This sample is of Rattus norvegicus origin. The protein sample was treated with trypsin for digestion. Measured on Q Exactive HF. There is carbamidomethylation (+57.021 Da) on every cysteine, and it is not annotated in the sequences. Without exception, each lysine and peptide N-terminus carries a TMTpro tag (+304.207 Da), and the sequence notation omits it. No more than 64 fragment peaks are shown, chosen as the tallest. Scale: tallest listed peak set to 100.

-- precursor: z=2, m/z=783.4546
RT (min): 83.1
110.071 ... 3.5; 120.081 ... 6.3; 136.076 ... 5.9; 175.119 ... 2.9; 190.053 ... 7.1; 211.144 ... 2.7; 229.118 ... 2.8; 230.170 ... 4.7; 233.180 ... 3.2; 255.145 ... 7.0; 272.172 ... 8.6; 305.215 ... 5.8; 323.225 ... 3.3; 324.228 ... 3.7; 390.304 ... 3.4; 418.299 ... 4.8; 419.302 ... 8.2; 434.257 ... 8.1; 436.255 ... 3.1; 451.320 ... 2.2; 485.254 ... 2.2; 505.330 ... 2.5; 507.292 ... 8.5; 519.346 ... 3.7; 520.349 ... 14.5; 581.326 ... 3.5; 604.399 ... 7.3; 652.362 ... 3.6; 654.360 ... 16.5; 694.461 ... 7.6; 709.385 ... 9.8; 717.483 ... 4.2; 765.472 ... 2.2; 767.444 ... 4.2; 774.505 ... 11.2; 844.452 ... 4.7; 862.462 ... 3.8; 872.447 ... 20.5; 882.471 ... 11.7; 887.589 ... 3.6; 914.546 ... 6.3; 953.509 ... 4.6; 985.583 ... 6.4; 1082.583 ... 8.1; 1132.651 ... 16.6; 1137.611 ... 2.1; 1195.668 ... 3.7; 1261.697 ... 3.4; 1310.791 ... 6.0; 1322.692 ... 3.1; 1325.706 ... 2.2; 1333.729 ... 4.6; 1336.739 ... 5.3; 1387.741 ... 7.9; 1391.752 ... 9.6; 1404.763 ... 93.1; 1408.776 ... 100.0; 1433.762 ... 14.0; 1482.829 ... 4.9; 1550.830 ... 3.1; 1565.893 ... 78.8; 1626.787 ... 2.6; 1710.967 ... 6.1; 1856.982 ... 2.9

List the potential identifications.
EFAGYPLLVPR
Est. probability: 99%

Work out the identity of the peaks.
- 175.119: y1 +R
- 272.172: y2 +P
- 694.461: y6
- 914.546: y8 +GY
- 985.583: y9 +A
- 1132.651: y10 +F
- 434.257: b1 +E
- 581.326: b2 +F
- 652.362: b3 +A
- 709.385: b4 +G
- 872.447: b5 +Y
- 1082.583: b7 +PL
- 1195.668: b8 +L
- 255.145: y2-NH3
- 844.452: a5
- 1565.893: parent
- 120.081: Imm-F
- 136.076: Imm-Y
- 305.215: cleaved tag

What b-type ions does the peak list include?
b1, b2, b3, b4, b5, b7 and b8.